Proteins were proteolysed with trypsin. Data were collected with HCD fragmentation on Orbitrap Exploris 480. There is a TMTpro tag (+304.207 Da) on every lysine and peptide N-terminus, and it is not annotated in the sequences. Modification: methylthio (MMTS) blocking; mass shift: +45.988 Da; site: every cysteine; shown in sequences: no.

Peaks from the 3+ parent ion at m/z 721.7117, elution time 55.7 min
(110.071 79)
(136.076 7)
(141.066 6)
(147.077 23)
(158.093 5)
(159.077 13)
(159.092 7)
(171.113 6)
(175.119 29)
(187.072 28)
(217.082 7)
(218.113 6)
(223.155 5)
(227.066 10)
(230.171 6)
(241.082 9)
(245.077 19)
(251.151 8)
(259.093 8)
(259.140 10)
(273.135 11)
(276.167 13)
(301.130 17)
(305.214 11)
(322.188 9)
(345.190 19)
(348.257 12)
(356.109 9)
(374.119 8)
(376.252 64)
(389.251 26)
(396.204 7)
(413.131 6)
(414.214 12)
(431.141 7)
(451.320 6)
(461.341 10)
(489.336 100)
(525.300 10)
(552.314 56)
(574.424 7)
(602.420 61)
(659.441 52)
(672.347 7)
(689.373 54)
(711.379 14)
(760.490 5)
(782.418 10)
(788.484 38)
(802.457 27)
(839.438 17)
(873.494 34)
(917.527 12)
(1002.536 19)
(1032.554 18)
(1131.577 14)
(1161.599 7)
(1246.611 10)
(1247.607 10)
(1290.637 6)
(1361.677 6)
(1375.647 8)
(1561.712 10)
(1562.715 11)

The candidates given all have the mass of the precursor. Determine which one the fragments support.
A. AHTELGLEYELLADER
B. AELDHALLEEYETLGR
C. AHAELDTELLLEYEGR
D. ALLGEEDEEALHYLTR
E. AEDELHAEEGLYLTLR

D
Matched ions (b and y): 2 for A, 2 for B, 2 for C, 23 for D and 3 for E.

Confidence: 0.99
Interpreted peaks: 110.07: imm(H) | 136.08: imm(Y) | 158.09: y1-NH3+ | 159.08: internal GE-CO | 171.11: internal LG | 175.12: y1+ | 187.07: internal GE | 217.08: internal ED-CO | 223.16: internal LH-CO | 227.07: internal ED-H2O | 241.08: internal EE-H2O | 245.08: internal ED | 251.15: internal LH | 259.09: internal EE | 259.14: y2-NH3+ | 273.14: internal HY-CO | 276.17: y2+ | 301.13: internal HY | 305.21: whole tag | 322.19: internal ALH | 345.19: y5++ | 348.26: a1+ | 356.11: internal EED-H2O | 374.12: internal EED | 376.25: b1+ | 389.25: y3+ | 414.21: internal LHY | 431.14: internal GEED | 461.34: a2+ | 489.34: b2+ | 552.31: y4+ | 574.42: a3+ | 602.42: b3+ | 659.44: b4+ | 672.35: y5-NH3+ | 689.37: y5+ | 760.49: a5+ | 788.48: b5+ | 802.46: y6+ | 873.49: y7+ | 917.53: b6+ | 1002.54: y8+ | 1032.55: b7+ | 1131.58: y9+ | 1161.60: b8+ | 1246.61: y10+ | 1247.61: y10+ isotope | 1290.64: b9+ | 1361.68: b10+ | 1375.65: y11+ | 1561.71: y13+ | 1562.72: y13+ isotope